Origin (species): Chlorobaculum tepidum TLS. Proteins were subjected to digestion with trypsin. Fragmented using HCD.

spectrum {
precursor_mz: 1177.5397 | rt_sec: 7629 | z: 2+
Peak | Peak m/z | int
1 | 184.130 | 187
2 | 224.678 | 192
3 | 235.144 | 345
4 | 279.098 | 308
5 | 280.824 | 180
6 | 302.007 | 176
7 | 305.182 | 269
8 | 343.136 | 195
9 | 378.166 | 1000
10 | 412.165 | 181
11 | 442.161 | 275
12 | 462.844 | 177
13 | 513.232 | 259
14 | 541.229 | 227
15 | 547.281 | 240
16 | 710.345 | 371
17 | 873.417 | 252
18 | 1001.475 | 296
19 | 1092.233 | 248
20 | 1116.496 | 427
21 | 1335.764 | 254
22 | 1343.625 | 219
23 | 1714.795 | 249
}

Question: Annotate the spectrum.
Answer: 378.166 b3, 1116.496 y10, 710.345 y6, 235.144 a2, 279.098 YD internal, 1001.475 y9, 442.161 YDY internal, 305.182 y3, 513.232 a4, 873.417 y7, 1714.795 y15, 547.281 y5, 541.229 b4, 1343.625 y12

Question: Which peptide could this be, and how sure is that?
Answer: VYDYVGWQNIDGAYYNQTGK
Conf.: 0.99

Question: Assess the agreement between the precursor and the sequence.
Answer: The computed m/z is 1177.5398; the error is therefore -0.1 ppm.